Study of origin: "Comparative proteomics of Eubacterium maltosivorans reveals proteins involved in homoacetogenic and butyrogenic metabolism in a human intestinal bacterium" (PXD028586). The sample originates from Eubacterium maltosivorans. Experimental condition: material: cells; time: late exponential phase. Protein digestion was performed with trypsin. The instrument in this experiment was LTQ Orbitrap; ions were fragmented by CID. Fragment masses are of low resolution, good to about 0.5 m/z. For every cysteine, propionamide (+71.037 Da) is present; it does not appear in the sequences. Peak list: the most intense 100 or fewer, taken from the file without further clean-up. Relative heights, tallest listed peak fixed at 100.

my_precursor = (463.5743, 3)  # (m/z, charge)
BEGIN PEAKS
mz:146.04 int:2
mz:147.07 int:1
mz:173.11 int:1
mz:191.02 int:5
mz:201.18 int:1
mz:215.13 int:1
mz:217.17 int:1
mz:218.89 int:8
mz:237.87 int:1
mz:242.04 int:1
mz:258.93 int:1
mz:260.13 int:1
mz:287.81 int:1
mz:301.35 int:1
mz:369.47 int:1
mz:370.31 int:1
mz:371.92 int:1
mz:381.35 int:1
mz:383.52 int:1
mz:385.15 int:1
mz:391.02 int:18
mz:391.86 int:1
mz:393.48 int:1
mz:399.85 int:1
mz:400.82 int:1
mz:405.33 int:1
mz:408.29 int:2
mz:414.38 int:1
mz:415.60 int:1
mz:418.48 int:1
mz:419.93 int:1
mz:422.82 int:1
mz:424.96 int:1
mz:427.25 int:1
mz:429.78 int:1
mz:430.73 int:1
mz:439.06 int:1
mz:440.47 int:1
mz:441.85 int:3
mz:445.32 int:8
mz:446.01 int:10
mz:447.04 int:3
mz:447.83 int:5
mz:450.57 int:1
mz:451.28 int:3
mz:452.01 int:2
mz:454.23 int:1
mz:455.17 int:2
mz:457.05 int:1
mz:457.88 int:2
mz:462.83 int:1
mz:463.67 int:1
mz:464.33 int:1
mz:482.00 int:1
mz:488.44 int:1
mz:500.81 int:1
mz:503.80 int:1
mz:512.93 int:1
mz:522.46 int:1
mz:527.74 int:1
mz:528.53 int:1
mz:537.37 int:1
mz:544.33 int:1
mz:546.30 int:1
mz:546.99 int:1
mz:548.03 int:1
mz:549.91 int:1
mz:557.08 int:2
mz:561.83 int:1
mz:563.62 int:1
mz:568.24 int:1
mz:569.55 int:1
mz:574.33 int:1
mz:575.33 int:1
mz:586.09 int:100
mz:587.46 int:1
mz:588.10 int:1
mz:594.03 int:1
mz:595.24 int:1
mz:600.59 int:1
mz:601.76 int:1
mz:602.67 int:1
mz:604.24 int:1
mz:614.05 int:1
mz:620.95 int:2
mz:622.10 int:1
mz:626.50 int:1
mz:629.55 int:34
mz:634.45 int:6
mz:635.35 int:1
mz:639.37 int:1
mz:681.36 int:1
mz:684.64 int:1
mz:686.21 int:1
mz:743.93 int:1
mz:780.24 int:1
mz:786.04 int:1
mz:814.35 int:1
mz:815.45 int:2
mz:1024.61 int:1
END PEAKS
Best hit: MSPEELQAIKDK
Match probability: 0.99
Alternatives: none found
Theoretical neutral mass: 1387.7017 Da; Precursor mass error: -0.5 ppm; Explained intensity: 63%; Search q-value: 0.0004; Protein match: Aspartyl beta-hydroxylase (CPZ25_014835, A0A4P9CAE0); Species: Eubacterium maltosivorans; Measured neutral mass: 1387.701 Da; Order taken from the database: P3-E4, E5-K12
Annotated peaks:
191.02	a2
218.89	b2
391.02	y10+++
445.32	b4
586.09	y10++
629.55	y11++